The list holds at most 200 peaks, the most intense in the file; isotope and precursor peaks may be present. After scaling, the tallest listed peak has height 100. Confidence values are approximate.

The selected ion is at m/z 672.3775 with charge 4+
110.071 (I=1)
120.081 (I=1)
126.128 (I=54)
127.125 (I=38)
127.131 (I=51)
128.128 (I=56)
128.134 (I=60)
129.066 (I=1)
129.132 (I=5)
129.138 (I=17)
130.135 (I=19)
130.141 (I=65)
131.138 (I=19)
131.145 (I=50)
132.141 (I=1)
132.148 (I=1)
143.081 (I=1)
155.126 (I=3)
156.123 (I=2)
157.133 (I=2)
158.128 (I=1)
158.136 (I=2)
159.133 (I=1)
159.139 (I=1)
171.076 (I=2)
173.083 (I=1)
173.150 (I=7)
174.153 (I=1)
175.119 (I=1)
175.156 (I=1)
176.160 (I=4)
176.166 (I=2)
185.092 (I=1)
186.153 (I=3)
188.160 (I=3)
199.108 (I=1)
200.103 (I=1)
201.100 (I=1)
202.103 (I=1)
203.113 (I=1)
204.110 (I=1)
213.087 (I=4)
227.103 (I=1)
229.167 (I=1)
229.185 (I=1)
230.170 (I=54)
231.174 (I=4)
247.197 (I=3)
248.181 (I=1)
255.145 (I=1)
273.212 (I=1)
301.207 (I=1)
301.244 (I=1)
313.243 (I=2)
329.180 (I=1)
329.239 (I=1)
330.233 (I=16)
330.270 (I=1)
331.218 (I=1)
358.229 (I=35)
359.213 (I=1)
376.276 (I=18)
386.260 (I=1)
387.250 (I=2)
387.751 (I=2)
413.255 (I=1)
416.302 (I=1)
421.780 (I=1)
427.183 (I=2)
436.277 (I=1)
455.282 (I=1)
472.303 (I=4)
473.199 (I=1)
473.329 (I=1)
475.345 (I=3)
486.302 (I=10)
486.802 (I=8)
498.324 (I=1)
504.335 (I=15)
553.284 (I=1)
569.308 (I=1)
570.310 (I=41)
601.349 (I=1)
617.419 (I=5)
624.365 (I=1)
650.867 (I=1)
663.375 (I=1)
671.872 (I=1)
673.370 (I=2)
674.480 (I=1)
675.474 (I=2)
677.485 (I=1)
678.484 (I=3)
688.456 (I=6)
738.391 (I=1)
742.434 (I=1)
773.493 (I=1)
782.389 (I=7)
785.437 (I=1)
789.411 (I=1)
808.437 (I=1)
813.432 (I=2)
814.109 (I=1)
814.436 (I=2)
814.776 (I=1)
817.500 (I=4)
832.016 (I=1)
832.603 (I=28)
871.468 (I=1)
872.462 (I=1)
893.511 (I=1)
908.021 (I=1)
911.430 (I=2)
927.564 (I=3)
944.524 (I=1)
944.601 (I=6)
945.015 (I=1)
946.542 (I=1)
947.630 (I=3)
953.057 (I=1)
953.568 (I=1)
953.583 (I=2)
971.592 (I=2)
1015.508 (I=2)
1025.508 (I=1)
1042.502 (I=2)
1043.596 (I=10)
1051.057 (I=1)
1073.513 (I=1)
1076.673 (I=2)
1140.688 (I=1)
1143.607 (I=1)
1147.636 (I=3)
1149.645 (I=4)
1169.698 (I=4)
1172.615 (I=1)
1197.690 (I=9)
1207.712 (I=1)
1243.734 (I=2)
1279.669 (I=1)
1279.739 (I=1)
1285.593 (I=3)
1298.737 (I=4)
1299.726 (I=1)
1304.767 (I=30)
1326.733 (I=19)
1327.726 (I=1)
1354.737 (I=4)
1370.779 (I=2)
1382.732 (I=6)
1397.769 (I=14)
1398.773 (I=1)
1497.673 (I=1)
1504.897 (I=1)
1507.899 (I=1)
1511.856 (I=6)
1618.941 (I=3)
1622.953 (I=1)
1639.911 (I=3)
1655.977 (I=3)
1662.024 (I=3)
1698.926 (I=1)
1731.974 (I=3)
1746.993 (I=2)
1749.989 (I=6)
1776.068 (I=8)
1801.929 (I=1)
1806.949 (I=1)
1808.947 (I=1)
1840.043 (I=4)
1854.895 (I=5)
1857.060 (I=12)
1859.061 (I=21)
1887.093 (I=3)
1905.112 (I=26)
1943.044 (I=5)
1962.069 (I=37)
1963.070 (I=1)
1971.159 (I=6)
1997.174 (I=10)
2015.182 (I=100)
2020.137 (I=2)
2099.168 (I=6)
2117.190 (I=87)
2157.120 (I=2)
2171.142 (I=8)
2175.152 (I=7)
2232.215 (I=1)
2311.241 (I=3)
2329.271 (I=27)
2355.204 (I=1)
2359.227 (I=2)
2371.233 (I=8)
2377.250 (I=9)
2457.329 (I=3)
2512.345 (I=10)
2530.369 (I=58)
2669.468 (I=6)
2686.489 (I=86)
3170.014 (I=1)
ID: [TMT6plex]-QPDPDENK[TMT6plex]PMEDK[TMT6plex]VK[TMT6plex] (0.99)
Modified residues: a TMT 6/10/11-plex tag on the N-terminus, a TMT 6/10/11-plex tag on K8, a TMT 6/10/11-plex tag on K13 and a TMT 6/10/11-plex tag on K15 | Calculated monoisotopic mass: 2685.4819 Da | Error: -0.4 ppm | Share of listed intensity explained: 61% | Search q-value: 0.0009 | Species: Homo sapiens | Precursor neutral mass: 2685.481 Da | Stretches of unproven order: none
Annotation: 2117.190 -> y12 | 2686.489 -> p | 130.141 -> reporter | 128.134 -> reporter | 128.128 -> reporter | 230.170 -> whole tag | 126.128 -> reporter | 127.131 -> reporter | 131.145 -> reporter | 570.310 -> b3 | 127.125 -> reporter | 358.229 -> b1 | 1304.767 -> y7 | 832.603 -> y3 | 2329.271 -> y14 | 1905.112 -> y10 | 131.138 -> reporter | 130.135 -> reporter | 376.276 -> y1 | 129.138 -> reporter | 330.233 -> a1 | 1776.068 -> y9 | 782.389 -> b5 | 2099.168 -> y12-H2O | 1382.732 -> b8 | 129.132 -> reporter | 1854.895 -> b12 | 231.174 -> whole tag iso1 | 1354.737 -> a8 | 947.630 -> y4 | 1887.093 -> y10-H2O | 1662.024 -> y8 | 475.345 -> y2 | 2311.241 -> b14 | 813.432 -> int. PDENK[TMT6plex] | 1076.673 -> y5 | 911.430 -> b6 | 2020.137 -> y11 | 2232.215 -> y13 | 953.057 -> y10++ | 132.148 -> reporter iso1 | 1207.712 -> y6 | 132.141 -> reporter iso1 | 455.282 -> b2 | 553.284 -> b3-NH3 | 601.349 -> int. ENK[TMT6plex]

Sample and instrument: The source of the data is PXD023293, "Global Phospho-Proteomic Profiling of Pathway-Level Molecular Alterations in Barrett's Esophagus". Derived from Homo sapiens. Conditions of this sample: material: esophageal biopsy; multiplexed: Barrett's esophagus, paired adjacent normal and non-Barrett's control biopsies. Digested with trypsin. The data come from Q Exactive HF-X. Processing: isotope clusters collapsed and converted to charge 1; other peaks left as measured.